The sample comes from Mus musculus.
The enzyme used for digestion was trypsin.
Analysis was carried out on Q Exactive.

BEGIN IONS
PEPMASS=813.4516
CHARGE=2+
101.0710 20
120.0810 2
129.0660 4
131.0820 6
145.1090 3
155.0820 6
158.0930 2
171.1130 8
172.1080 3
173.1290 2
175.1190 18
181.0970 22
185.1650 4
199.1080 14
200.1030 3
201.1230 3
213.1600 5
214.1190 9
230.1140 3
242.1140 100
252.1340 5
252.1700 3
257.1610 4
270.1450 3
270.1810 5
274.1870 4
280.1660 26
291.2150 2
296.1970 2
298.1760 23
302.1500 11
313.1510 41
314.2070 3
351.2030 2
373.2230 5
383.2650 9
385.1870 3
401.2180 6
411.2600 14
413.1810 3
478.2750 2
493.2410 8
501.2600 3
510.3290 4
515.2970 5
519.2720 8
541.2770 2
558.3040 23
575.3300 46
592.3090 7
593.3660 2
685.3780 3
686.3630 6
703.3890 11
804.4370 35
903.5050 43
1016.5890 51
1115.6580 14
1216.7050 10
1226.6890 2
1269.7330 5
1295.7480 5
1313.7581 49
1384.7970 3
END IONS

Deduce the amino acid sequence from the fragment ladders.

Precursor neutral mass is 1624.889 Da (m/z 813.4516, charge state 2+).

y series, reading in from the C-terminus, initial value water plus a proton (19.018):
y1 175.1190: +156.1012 = R
y2 274.1870: +99.0680 = V
y4 478.2750: +204.0880 = a gap (could be F + G, in either order)
y5 575.3300: +97.0550 = P
y6 703.3890: +128.0590 = Q
y7 804.4370: +101.0480 = T
y8 903.5050: +99.0680 = V
y9 1016.5890: +113.0840 = L/I
y10 1115.6580: +99.0690 = V
y11 1216.7050: +101.0470 = T
y12 1313.7581: +97.0531 = P
y13 1384.7970: +71.0389 = A
Between the last y ion and the whole peptide (MH+): 241.10 = residues not identified by this step

b ions in order from the N-terminus, measured from a proton (1.007):
b 242.1140: +241.1067 = residues not identified by this step
b 313.1510: +71.0370 = A

These steps get as far as (241.1067 Da)APTVLVTQP(204.0880 Da)VR, leaving the gaps open. Each L may be isoleucine.

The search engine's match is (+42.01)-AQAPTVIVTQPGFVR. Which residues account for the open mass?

Gap 241.1067 -> (+42.01)-AQ (241.106)
Gap 204.0880 -> GF (204.090)
Peptide mass: 1624.894 Da (calculated).

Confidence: secure
Fragment assignments:
immonium Q: 101.0710
immonium F: 120.0810
int PG: 155.0820
y1-NH3: 158.0930
int PT-CO: 171.1130
int QA-CO: 172.1080
int TV-CO: 173.1290
y1: 175.1190
int PT-H2O: 181.0970
int VI-CO: 185.1650
int PT: 199.1080
int QA: 200.1030
int TV: 201.1230
int VI: 213.1600
a2: 214.1190
int TQ: 230.1140
b2: 242.1140
int APT-H2O: 252.1340
y2-NH3: 257.1610
int APT: 270.1450
y2: 274.1870
int PTV-H2O: 280.1660
int TVI-H2O: 296.1970
int PTV: 298.1760
int PGF: 302.1500
b3: 313.1510
int TVI: 314.2070
int PGFV: 401.2180
int PTVI: 411.2600
y4: 478.2750
b5-H2O: 493.2410
int PTVIV: 510.3290
y5-NH3: 558.3040
y5: 575.3300
b6-H2O: 592.3090
y6-NH3: 686.3630
y6: 703.3890
y7: 804.4370
y8: 903.5050
y9: 1016.5890
y10: 1115.6580
y11: 1216.7050
y12-H2O: 1295.7480
y12: 1313.7581
y13: 1384.7970